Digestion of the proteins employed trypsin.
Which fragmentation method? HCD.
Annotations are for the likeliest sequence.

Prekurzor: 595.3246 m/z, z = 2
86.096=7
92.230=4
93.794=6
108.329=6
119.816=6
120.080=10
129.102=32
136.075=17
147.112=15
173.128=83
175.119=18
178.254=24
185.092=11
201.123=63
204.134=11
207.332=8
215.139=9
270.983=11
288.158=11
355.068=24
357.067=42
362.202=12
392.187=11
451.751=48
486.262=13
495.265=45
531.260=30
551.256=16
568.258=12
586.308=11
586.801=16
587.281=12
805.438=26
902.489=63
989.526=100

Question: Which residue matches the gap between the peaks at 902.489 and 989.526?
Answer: The spacing of 87.037 matches serine (S), whose residue mass is 87.032.

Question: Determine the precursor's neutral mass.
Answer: Neutral mass = 2 × (m/z − 1.00728) = 1188.635 Da.

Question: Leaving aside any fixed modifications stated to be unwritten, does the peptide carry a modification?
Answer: No modification to report.

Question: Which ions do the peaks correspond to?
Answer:
- y1 +K, 147.112
- y2 +G, 204.134
- y4 +SA, 362.202
- y8, 805.438
- y9 +P, 902.489
- y9 2+, 451.751
- y10 +S, 989.526
- y10 2+, 495.265
- b2 +TV, 201.123
- b3 +S, 288.158
- b5 +PT, 486.262
- y1-H2O, 129.102
- a2, 173.128
- p-H2O 2+, 586.308
- p-NH3 2+, 586.801
- int(SP), 185.092
- imm L/I, 86.096

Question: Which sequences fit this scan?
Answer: TVSPTTQISAGK
Match probability: 0.99

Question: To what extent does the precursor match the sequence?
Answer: Theoretical m/z 595.3248; mass error -0.3 ppm.

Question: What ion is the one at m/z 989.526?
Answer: m/z 989.526 is due to y10, that is, the last 10 residues (SPTTQISAGK), charge 1+.